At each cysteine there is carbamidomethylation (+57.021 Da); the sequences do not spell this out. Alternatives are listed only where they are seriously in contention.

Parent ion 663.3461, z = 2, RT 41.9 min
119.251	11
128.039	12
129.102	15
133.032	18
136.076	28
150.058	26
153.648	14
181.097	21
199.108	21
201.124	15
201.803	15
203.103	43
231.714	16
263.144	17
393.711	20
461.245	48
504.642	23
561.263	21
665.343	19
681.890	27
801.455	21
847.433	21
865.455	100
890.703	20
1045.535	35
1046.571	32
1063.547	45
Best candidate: KFEIM[+15.9949]SIPTLM
ID confidence: 85%
Calculated monoisotopic mass: 1324.6771 Da | Backbone bonds with an ion: 4 of 10 | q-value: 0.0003 | Species: Ferrimicrobium acidiphilum | Measured neutral mass: 1324.678 Da | Cleavage: one end was not made by the enzyme
Explained peaks:
119.251	11 = ?
128.039	12 = ?
129.102	15 = ?
133.032	18 = ?
136.076	28 = ?
150.058	26 = y1
153.648	14 = ?
181.097	21 = internal-PT-H2O
199.108	21 = internal-PT
201.124	15 = internal-SI
201.803	15 = ?
203.103	43 = ?
231.714	16 = ?
263.144	17 = y2
393.711	20 = ?
461.245	48 = y4
504.642	23 = ?
561.263	21 = ?
665.343	19 = b5
681.890	27 = ?
801.455	21 = b7-CH4SO
847.433	21 = b7-H2O
865.455	100 = b7
890.703	20 = ?
1045.535	35 = b9-H2O
1046.571	32 = ?
1063.547	45 = b9

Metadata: The sample was sourced from Ferrimicrobium acidiphilum DSM 19497. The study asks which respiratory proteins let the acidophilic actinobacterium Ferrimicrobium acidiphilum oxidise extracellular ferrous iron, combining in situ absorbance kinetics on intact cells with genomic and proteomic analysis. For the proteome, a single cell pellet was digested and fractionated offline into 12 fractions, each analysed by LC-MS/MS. Recorded for this sample: strain: DSM 19497; material: cells. Protease used: trypsin. Instrument: Orbitrap Fusion; fragmentation: HCD.